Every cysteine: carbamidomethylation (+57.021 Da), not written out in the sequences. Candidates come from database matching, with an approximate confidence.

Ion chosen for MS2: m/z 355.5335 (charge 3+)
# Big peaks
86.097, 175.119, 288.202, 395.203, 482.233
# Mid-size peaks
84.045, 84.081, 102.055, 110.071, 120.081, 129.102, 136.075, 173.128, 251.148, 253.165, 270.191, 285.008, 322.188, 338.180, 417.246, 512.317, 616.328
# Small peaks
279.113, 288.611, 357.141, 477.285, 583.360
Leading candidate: LRLEASGYR
Estimated probability: 0.99
Modified residues: none
Precursor mass error: +1.2 ppm
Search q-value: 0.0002
Protein: Transcription-repair-coupling factor (mfd, Q88KZ1)
Residues: 143-151
Species: Pseudomonas putida
Observed mass: 1063.579 Da
Residues whose order the peaks leave open: L1-R2, L3-E4
Assigned peaks: imm E-H2O (84.045), imm L/I (86.097), imm E (102.055), imm Y (136.075), y1 (175.119), b2-NH3 (253.165), b2 (270.191), y2 (338.180), y3 (395.203), y4 (482.233), b4 (512.317), b5 (583.360)

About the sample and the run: Source species: Pseudomonas putida KT2440. Sample conditions: strain: PaW85 (KT2440 isogenic); material: whole cells; genotype: rluA deletion; medium: M9 glucose + casamino acids; time: mid-log phase. The proteins had been digested by trypsin. Data were collected on LTQ Orbitrap XL.